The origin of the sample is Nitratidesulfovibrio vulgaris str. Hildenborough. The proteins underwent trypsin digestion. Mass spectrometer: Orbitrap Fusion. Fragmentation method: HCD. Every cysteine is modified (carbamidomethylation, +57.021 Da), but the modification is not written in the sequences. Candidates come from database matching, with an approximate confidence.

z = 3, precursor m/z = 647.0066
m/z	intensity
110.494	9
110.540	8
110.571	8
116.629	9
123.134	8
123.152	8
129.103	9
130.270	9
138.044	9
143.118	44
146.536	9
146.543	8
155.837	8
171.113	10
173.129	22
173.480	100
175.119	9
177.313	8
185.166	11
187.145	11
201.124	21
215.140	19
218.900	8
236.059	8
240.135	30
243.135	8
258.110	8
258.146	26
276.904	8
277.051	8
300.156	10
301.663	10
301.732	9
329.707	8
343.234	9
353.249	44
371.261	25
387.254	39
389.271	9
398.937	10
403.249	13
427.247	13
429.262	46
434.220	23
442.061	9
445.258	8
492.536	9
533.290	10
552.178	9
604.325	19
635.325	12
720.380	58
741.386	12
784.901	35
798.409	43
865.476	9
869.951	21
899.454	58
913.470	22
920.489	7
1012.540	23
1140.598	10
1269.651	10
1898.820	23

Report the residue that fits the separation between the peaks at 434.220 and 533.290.
Taking the difference yields 99.070, in agreement with valine (V), residue mass 99.068.

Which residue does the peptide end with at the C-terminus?
Arginine (R).

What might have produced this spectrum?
{"LSGLEGLEQLTGHAVGMAR": "99%"}

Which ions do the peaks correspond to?
ion	m/z
y9	899.454
y14^2	720.380
int. GL-28	143.118
y8	798.409
y15^2	784.901
b3-18	240.135
b3	258.146
y4	434.220
y10	1012.540
a2	173.129
y18^2	913.470
y17^2	869.951
b2	201.124
y6	604.325
int. LT	215.140
y7	741.386
y12^2	635.325
int. LT-28	187.145
y12	1269.651
int. GL	171.113
y5	533.290
int. GLE	300.156
y11	1140.598
y1	175.119
int. EQ	258.110
int. LE	243.135

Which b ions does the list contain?
b2 and b3.

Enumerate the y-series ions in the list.
y1, y4, y5, y6, y7, y8, y9, y10, y11, y12, y14, y15, y17 and y18.

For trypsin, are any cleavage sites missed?
None.